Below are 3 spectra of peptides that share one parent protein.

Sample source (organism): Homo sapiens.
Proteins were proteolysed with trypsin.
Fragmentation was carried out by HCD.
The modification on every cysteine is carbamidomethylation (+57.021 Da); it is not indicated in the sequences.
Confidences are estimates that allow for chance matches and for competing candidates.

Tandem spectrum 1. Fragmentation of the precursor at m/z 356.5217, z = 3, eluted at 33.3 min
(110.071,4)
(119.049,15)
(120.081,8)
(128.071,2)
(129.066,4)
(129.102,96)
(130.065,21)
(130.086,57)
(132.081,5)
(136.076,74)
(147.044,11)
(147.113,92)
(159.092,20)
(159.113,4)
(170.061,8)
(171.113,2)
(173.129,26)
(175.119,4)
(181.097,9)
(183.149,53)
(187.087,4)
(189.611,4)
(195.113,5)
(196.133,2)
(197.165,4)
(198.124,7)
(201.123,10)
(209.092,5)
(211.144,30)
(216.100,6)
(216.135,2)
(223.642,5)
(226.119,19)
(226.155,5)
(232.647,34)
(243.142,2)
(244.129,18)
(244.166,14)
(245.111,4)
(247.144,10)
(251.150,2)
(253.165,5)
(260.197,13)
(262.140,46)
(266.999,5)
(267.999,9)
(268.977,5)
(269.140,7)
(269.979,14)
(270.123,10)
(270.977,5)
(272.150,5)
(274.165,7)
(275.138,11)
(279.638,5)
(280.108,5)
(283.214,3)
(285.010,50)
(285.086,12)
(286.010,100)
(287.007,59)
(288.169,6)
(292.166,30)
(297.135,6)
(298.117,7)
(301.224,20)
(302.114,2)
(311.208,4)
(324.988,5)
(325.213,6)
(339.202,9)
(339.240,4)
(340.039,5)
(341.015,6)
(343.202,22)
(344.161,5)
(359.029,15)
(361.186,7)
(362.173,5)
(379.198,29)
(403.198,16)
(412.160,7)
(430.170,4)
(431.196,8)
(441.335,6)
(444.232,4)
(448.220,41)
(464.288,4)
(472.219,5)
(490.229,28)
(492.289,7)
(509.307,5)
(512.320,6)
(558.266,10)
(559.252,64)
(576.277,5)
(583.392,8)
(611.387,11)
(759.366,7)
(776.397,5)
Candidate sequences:
- YKSLQWDK	99%
What each peak is:
y1-H2O+ 129.102
y1-NH3+ 130.086
Imm-Y 136.076
y1+ 147.113
Imm-W 159.092
b3-H2O++ 181.097
y3-NH3++ 216.100
y2-H2O+ 244.129
y2-NH3+ 245.111
y2+ 262.140
b2-NH3+ 275.138
y4-H2O++ 279.638
b2+ 292.166
b3-H2O+ 361.186
b3-NH3+ 362.173
b3+ 379.198
QWD internal 430.170
y3-NH3+ 431.196
y7-NH3++ 444.232
y3+ 448.220
y4-H2O+ 558.266
y4-NH3+ 559.252
y4+ 576.277
y6-NH3+ 759.366
y6+ 776.397

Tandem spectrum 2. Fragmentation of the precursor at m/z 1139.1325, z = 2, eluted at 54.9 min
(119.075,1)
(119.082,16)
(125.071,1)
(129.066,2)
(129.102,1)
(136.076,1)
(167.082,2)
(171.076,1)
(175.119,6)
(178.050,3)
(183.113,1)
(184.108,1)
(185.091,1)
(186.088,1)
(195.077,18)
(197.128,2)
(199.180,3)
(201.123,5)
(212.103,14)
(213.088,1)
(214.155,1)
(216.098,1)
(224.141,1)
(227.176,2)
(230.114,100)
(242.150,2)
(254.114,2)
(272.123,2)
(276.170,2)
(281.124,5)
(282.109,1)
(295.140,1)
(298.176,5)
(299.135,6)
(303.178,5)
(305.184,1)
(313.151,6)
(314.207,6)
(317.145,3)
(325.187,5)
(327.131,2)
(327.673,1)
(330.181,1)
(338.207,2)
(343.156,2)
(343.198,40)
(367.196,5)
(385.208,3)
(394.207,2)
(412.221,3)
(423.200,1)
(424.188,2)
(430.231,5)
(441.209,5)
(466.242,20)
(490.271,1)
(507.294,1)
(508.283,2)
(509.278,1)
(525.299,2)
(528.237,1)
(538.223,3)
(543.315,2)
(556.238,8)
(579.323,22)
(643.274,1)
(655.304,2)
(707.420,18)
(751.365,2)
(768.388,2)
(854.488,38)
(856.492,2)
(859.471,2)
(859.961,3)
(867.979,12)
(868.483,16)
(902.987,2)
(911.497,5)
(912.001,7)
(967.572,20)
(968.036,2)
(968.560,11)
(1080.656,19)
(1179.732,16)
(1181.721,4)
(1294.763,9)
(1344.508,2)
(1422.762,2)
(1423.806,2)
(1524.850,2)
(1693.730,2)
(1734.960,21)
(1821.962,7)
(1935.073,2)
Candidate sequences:
- TQILSPNTQDVLIFKLYQR	99%
What each peak is:
Imm-Y 136.076
SP-H2O internal 167.082
y1+ 175.119
LS-H2O internal 183.113
SP internal 185.091
IL-CO internal 199.180
LS internal 201.123
b2-H2O+ 212.103
b2-NH3+ 213.088
QI-CO internal 214.155
NT internal 216.098
IL internal 227.176
b2+ 230.114
QI internal 242.150
FK internal 276.170
SPN-H2O internal 281.124
PNT-H2O internal 295.140
LSP internal 298.176
SPN internal 299.135
y2+ 303.178
PNT internal 313.151
ILS internal 314.207
b3-H2O+ 325.187
b3+ 343.198
LSPN internal 412.221
PNTQ internal 441.209
y3+ 466.242
b5-H2O+ 525.299
b5+ 543.315
PNTQD internal 556.238
y4+ 579.323
PNTQDV internal 655.304
y5+ 707.420
y6+ 854.488
y14-NH3++ 859.471
y14++ 867.979
y14++ isotope 868.483
y15-NH3++ 902.987
y15++ 911.497
y15++ isotope 912.001
y7+ 967.572
y16++ 968.036
y8+ 1080.656
y9+ 1179.732
y10+ 1294.763
y14+ 1734.960
y16+ 1935.073

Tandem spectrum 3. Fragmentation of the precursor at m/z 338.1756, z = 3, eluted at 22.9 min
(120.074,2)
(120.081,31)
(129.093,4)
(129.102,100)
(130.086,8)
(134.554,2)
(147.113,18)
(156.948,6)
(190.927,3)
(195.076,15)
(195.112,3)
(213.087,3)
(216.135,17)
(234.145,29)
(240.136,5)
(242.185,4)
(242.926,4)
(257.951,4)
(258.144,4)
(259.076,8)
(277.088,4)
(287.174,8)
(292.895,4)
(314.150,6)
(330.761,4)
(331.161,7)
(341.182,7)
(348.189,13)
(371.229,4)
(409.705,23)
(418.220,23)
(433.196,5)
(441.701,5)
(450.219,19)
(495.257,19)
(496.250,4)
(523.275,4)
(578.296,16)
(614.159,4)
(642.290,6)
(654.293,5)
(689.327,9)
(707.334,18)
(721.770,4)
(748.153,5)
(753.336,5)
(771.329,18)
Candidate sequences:
- LKEM[+15.9949]FNSK	99%
What each peak is:
Imm-F 120.081
y1-H2O+ 129.102
y1-NH3+ 130.086
y1+ 147.113
y2-H2O+ 216.135
y2+ 234.145
b2+ 242.185
y3-NH3+ 331.161
y3+ 348.189
b3+ 371.229
y7-CH4SO++ 418.220
y7-NH3++ 441.701
y7++ 450.219
y4+ 495.257
y5-CH4SO+ 578.296
y5+ 642.290
y6-CH4SO+ 707.334
y6-H2O+ 753.336
y6+ 771.329

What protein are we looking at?
N-acetylgalactosamine kinase (GALK2, Q01415).

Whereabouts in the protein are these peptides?
LKEMFNSK (22-29), YKSLQWDK (257-264), TQILSPNTQDVLIFKLYQR (313-331).

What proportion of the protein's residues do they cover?
Out of 458 residues, 35; that is 8%.